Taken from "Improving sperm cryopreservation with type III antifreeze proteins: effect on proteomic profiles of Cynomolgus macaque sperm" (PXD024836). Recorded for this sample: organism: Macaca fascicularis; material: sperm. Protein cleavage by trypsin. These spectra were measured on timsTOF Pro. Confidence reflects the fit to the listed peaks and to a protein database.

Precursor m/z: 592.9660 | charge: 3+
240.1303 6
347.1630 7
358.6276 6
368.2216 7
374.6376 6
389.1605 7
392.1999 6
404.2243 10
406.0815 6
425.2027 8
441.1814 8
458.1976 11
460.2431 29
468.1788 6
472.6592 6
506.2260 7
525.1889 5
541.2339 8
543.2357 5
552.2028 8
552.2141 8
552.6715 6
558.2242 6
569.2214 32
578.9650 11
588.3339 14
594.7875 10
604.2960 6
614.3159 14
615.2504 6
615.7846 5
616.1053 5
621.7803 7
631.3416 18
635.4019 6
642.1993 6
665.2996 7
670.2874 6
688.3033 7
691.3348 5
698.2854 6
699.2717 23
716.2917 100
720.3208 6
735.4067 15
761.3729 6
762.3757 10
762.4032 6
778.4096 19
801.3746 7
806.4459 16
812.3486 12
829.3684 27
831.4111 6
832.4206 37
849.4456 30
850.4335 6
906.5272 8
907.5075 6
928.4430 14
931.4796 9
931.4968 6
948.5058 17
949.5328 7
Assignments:
460.24 y(4)
631.34 y(5) +K[Carbamyl]
778.41 y(6) +F
849.45 y(7) +A
948.51 y(8) +V
569.22 b(5)
716.29 b(6) +F
829.37 b(7) +L
928.44 b(8) +V
614.32 y(5)-NH3
761.37 y(6)-NH3
832.42 y(7)-NH3
931.50 y(8)-NH3
552.20 b(5)-NH3
698.29 b(6)-H2O
699.27 b(6)-NH3
812.35 b(7)-NH3
801.37 a(7)
468.18 int. HSDQ
Proposed peptide: THSDQFLVAFK[Carbamyl]EVGR (confidence 0.90)
Modified residues: carbamylation on K11
Formula: C79H121N23O24
Share of listed intensity explained: 55%
Bond coverage: 7 of 14
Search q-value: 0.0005
Precursor neutral mass: 1775.876 Da
Order not shown by the fragments: T1-Q5, E12-R15